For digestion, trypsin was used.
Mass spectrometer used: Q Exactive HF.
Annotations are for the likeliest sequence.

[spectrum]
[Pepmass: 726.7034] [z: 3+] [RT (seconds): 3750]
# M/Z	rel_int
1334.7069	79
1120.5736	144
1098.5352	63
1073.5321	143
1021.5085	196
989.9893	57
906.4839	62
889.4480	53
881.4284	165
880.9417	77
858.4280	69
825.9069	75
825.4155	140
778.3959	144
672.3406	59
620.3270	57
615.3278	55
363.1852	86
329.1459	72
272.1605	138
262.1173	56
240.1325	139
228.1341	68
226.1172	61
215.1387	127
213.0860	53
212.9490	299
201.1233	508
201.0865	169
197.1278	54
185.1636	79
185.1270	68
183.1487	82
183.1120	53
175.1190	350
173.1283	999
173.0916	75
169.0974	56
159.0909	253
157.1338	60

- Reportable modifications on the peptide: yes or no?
  No, there is none to report.

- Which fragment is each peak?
  y3+ +SEK (363.1852), y5+ +EK (620.3270), y7+ +SA (778.3959), y8+ +K (906.4839), y9+ +D (1021.5085), y10+ +V (1120.5736), y12+ +TL (1334.7069), y14++ +WE (825.4155), y15++ +Q (889.4480), b2+ +SL (201.1233), b3+ +A (272.1605), y3-H2O++ (173.0916), y15-NH3++ (880.9417), b2-H2O+ (183.1120), a2+ (173.1283), internal-LA-CO (157.1338), internal-LA (185.1270), internal-TL-H2O (197.1278), internal-AE (201.0865), internal-TL (215.1387), internal-AEQ (329.1459), Imm-W (159.0909)

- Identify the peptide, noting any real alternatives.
    SLAEQWETLVDKSAEKSEK, probability 0.99

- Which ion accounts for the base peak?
  For m/z 173.1283, the assignment is a2+: the first 2 residues (SL), charge 1+, minus CO.